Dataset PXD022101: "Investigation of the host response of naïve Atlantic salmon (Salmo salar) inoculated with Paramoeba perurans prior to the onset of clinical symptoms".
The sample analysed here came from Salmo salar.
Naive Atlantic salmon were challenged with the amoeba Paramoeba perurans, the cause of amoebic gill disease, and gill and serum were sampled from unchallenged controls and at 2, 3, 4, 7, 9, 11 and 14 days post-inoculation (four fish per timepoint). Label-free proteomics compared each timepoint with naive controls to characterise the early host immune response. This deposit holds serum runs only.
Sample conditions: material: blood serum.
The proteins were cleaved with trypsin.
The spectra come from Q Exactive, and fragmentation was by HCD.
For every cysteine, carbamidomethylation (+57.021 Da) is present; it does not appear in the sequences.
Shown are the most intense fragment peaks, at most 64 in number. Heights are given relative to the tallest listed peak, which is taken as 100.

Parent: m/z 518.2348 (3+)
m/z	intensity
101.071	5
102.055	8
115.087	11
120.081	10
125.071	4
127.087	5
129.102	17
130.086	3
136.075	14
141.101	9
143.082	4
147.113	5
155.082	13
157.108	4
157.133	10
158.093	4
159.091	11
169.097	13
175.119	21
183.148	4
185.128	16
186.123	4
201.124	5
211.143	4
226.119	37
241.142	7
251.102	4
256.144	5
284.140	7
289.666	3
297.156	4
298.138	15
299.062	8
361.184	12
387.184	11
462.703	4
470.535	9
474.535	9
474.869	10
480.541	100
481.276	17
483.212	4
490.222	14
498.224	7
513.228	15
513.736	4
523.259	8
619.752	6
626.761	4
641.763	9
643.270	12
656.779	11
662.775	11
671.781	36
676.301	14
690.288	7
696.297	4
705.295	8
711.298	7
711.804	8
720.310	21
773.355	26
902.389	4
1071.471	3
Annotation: none made
Candidates: unassigned